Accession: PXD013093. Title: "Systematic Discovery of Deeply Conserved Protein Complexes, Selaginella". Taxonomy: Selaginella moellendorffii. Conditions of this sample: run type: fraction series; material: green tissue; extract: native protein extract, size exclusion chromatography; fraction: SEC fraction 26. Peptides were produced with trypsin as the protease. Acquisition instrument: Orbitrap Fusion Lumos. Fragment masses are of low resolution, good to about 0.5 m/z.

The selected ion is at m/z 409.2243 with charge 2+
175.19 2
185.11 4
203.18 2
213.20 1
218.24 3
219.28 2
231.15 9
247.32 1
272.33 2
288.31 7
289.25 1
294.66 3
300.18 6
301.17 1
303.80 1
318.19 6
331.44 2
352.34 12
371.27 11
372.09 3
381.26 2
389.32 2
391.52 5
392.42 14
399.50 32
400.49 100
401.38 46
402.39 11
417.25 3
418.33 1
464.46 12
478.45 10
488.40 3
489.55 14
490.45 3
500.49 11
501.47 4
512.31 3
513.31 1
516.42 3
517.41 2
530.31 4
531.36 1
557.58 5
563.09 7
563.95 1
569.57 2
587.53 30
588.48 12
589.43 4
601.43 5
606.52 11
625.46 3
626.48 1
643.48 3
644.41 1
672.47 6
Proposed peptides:
1. DDSVILR 0.99
Theoretical neutral mass: 816.4341 Da; Matched intensity: 59%; Cleavages seen: 5 of 6; Precursor neutral mass: 816.434 Da; Residues the ladder does not order: none
Fragment ions: 175.19 -> y1 | 203.18 -> a2 | 231.15 -> b2 | 288.31 -> y2 | 300.18 -> b3-H2O | 318.19 -> b3 | 400.49 -> precursor-H2O++ | 401.38 -> y3 | 402.39 -> y3 M+1 | 417.25 -> b4 | 418.33 -> b4 M+1 | 500.49 -> y4 | 501.47 -> y4 M+1 | 512.31 -> b5-H2O | 513.31 -> b5-H2O M+1 | 530.31 -> b5 | 531.36 -> b5 M+1 | 587.53 -> y5 | 588.48 -> y5 M+1 | 625.46 -> b6-H2O | 626.48 -> b6-H2O M+1 | 643.48 -> b6 | 644.41 -> b6 M+1